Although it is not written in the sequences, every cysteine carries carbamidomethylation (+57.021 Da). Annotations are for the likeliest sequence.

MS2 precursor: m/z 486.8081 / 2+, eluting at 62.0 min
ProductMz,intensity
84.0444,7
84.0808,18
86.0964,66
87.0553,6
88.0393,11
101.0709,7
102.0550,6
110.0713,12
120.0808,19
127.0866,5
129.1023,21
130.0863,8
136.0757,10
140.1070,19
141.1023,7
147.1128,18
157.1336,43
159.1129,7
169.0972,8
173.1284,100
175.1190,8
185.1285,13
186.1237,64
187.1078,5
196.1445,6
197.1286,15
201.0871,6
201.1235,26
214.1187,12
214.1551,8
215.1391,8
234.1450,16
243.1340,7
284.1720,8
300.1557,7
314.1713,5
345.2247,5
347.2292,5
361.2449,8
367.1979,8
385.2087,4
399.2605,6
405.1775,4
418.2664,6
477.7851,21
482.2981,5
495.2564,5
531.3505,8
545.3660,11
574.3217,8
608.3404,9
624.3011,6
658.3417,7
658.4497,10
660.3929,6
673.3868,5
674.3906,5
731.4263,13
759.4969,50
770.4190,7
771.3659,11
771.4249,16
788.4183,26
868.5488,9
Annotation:
ion	m/z
y1	147.1128
y3	361.2449
y4	545.3660
y5	658.4497
y6	759.4969
b2	214.1187
y1-H2O	129.1023
y1-NH3	130.0863
a1	87.0553
a2	186.1237
internal TLK(prop)	399.2605
imm K-NH3	84.0808
imm L/I	86.0964
Interpretation: NVTLK(prop)TIK - 0.90
PTMs: propionylation on K5
Elemental formula: C44H81N11O13
Precursor mass error: +0.1 ppm
Matched intensity: 33%
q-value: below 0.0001
Observed mass: 971.602 Da

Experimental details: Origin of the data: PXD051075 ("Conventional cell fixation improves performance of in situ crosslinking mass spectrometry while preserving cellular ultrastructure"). Species listed for the study: Escherichia coli and Homo sapiens. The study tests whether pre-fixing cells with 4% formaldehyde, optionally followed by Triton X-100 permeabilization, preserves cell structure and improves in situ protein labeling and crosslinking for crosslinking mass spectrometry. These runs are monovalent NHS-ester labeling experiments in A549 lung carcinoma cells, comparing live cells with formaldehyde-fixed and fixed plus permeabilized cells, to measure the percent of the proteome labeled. Recorded for this sample: strain: A549; material: cells; treatment: 4% formaldehyde fixation; dose: 1 mM labeling reagent; time: 30 min labeling; medium: Ham's F-12K with 10% FBS. Proteolytic enzyme: trypsin. Peptides were fragmented with HCD and the spectra were recorded on Orbitrap Eclipse.